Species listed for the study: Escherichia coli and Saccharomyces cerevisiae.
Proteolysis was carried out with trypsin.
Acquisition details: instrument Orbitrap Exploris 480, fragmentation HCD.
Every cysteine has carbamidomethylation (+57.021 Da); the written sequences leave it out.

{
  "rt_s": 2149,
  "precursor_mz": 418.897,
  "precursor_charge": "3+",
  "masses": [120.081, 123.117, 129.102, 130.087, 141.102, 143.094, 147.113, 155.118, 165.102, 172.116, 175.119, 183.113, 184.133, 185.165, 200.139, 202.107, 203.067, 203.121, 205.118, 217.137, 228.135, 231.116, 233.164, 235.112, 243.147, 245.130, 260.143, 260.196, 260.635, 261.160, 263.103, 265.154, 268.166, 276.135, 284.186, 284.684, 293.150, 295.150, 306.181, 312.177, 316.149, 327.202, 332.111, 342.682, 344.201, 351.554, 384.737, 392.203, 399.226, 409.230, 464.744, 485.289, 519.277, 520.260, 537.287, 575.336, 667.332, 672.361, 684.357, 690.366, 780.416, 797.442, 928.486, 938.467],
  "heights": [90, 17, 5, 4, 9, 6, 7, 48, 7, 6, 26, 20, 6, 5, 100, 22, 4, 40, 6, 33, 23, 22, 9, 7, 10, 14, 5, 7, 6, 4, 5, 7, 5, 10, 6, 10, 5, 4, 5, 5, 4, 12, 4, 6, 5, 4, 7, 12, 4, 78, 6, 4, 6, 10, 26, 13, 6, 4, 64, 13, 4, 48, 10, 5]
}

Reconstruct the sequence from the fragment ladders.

Precursor neutral mass is 1253.669 Da (m/z 418.897, charge state 3+).

y series read C-terminus first; origin at water plus a proton (19.018):
y1 175.119: +156.101 = R
y2 312.177: +137.058 = H
y3 409.230: +97.053 = P
y4 537.287: +128.057 = Q
y5 684.357: +147.070 = F
y6 797.442: +113.085 = L/I
y7 928.486: +131.044 = M
Going from the last y ion to the whole peptide (MH+): 326.19 = a stretch of undetermined residues

b series read N-terminus first; origin at a proton (1.007):
b2 228.135: +227.128 = a gap (could be A + R, or L/I + N, or Q + V, in either order)
b3 327.202: +99.067 = V

Reading, N- to C-terminus: (227.128 Da)VMLFQPHR (unresolved stretches are given as masses). L stands for leucine or isoleucine, which have the same mass.

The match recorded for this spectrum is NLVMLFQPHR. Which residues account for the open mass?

Gap 227.128 -> NL (227.127)
Calculated mass 1253.670 Da; observed 1253.669 Da.

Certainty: confident, 99%
Peak assignments: 175.119 y1; 312.177 y2; 409.230 y3; 205.118 y3++; 537.287 y4; 684.357 y5; 342.682 y5++; 797.442 y6; 399.226 y6++; 928.486 y7; 464.744 y7++; 228.135 b2; 327.202 b3; 295.150 y2-NH3; 392.203 y3-NH3; 519.277 y4-H2O; 520.260 y4-NH3; 260.635 y4-NH3++; 667.332 y5-NH3; 780.416 y6-NH3; 200.139 a2; 203.121 int. VM-CO; 217.137 int. ML-CO; 231.116 int. VM; 233.164 int. LF-CO; 245.130 int. ML; 261.160 int. LF; 276.135 int. FQ; 344.201 int. LVM; 120.081 imm. F